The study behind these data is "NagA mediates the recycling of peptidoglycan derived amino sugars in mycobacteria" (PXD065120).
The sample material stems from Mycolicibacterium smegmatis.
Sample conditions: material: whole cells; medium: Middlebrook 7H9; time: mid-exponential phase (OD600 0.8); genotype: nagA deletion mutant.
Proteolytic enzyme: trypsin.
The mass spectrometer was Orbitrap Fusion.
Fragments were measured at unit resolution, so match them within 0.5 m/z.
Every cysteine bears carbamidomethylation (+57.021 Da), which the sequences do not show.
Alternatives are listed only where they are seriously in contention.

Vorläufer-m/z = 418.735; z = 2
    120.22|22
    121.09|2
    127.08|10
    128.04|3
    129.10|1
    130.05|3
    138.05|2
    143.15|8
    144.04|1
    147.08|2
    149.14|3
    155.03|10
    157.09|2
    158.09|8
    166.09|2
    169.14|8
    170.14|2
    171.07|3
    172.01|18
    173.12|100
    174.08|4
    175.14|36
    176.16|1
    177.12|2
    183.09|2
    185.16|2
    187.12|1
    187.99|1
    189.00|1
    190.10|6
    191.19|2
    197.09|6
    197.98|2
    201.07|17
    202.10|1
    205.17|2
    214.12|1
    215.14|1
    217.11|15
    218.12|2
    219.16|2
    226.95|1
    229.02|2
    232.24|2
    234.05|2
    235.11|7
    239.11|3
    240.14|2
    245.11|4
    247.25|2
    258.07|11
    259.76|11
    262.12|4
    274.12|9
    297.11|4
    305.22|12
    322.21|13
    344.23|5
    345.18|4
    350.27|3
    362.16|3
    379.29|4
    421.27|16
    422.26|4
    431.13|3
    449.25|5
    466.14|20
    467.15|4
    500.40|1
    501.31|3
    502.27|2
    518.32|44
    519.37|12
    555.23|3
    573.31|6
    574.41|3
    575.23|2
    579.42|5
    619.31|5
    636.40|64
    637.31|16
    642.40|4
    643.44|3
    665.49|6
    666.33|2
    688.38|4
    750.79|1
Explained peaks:
a2 173.12
y6 636.40
y1 175.14
imm F 120.22
y4 466.14
b2 201.07
y6 isotope 637.31
y2 322.21
y2-NH3 305.22
b3 258.07
y1-NH3 158.09
y4-NH3 449.25
y6-NH3 619.31
y5 579.42
y4 isotope 467.15
y3 379.29
y3-NH3 362.16
b2-H2O 183.09
Call: SLGLSGFR
Match probability: 99%
Calculated mass: 835.4552 Da; Taxon: Mycolicibacterium smegmatis; Precursor neutral mass: 835.455 Da